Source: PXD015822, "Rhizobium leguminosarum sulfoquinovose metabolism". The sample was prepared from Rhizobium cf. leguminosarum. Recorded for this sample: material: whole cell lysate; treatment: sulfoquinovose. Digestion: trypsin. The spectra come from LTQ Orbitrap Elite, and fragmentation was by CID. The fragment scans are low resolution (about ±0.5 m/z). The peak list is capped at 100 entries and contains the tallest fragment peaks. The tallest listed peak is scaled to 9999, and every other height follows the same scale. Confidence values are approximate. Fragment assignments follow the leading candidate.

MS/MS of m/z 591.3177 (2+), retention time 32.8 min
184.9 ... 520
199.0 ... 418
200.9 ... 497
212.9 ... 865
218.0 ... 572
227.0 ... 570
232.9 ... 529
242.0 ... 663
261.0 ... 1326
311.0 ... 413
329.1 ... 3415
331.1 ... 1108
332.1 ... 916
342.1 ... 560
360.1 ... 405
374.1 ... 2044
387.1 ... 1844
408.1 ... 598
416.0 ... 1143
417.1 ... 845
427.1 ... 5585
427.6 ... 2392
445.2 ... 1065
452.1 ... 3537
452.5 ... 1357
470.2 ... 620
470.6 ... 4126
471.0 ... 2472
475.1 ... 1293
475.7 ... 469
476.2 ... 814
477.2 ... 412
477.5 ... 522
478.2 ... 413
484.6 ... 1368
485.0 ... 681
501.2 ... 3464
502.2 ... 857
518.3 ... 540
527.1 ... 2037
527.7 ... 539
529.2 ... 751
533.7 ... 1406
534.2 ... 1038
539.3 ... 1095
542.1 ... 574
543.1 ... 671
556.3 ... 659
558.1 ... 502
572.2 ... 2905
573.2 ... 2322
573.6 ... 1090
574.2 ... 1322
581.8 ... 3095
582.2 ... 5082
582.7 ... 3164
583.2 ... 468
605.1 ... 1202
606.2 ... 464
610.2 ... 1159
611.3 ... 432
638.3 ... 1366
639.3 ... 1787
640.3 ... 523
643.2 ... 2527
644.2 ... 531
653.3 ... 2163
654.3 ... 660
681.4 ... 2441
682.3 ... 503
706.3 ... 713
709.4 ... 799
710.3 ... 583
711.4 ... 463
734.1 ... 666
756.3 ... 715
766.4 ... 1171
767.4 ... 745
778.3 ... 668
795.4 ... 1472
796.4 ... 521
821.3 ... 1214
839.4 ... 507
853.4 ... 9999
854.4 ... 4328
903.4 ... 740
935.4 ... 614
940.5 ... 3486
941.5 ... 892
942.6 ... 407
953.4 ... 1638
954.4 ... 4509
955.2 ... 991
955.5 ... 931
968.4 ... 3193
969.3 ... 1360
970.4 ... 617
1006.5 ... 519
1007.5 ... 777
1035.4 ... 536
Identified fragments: 387.1 -> y3 +PDR, 501.2 -> y4 +N, 572.2 -> y5 +A, 643.2 -> y6 +A, 756.3 -> y7 +I, 853.4 -> y8 +P, 427.1 -> y8^2, 940.5 -> y9 +S, 470.6 -> y9^2, 242.0 -> b3 +GAI, 329.1 -> b4 +S, 539.3 -> b6 +PI, 610.2 -> b7 +A, 681.4 -> b8 +A, 795.4 -> b9 +N, 1007.5 -> b11 +PD, 311.0 -> b4-H2O, 408.1 -> b5-H2O, 778.3 -> b9-NH3, 582.2 -> precursor-H2O^2, 502.2 -> y4 isotope, 611.3 -> b7 isotope, 644.2 -> y6 isotope, 682.3 -> b8 isotope, 796.4 -> b9 isotope, 854.4 -> y8 isotope, 941.5 -> y9 isotope
Possible identities:
1) GAISPIAANPDR - 99%
Mods: none
Molecular formula: C50H84N16O17
Mass error: +0.7 ppm
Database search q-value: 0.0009
Cleavage: one end was not made by the enzyme